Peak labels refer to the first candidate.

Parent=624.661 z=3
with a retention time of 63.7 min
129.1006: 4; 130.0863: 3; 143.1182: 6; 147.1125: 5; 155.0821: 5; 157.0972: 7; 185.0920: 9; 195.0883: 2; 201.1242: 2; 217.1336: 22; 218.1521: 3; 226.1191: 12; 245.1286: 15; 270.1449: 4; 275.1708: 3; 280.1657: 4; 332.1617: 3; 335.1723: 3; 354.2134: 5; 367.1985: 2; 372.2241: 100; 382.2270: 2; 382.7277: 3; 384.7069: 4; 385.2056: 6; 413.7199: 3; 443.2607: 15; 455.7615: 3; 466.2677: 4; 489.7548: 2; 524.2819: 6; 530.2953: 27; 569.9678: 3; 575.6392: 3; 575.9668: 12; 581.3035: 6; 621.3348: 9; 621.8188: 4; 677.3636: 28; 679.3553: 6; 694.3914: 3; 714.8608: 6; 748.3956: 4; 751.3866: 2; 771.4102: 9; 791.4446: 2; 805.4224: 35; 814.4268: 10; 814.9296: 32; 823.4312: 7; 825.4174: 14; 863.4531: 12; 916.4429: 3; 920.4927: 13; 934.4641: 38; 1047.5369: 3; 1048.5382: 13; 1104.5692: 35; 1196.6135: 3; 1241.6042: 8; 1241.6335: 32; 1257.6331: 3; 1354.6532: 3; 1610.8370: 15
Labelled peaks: 147.1125: y1 | 218.1521: y2 | 275.1708: y3 | 372.2241: y4 | 443.2607: y5 | 530.2953: y6 | 677.3636: y7 | 748.3956: y8 | 805.4224: y9 | 934.4641: y10 | 1047.5369: y11 | 524.2819: y11^2 | 1104.5692: y12 | 1241.6335: y13 | 814.4268: y17^2 | 575.6392: y18^3 | 245.1286: b2 | 332.1617: b3 | 384.7069: b7^2 | 825.4174: b8 | 130.0863: y1-17 | 201.1242: y2-17 | 354.2134: y4-18 | 916.4429: y10-18 | 1610.8370: y17-17 | 920.4927: b9-18 | 217.1336: a2 | 155.0821: int PG | 157.0972: int PS-28 | 185.0920: int PS | 195.0883: int HG | 226.1191: int APG | 385.2056: int PSLS | 621.3348: int PSLSVH
Shortlist:
#1 FPSLSVHGIEGAFSAPGAK (confidence 0.99)
Molecular formula: C86H130N22O25; Monoisotopic mass: 1870.9577 Da; Share of listed intensity explained: 74%; Backbone bonds with an ion: 16 of 18; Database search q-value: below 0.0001; Protein match: Peptidase M20 dimerisation domain-containing protein (SMACR_06937, A0A8S8ZS56); Protein's organism: Sordaria macrospora; Observed mass: 1870.961 Da

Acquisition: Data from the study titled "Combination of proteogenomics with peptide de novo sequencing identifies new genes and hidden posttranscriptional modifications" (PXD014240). Sample organism: Sordaria macrospora. Conditions of this sample: strain: R19027 (wild type); genotype: wild type; genome: PRJNA391581; material: mycelium; time: 7 days; medium: BMM liquid medium; method: trypsin digestion, pH 8. Digestion enzyme: trypsin.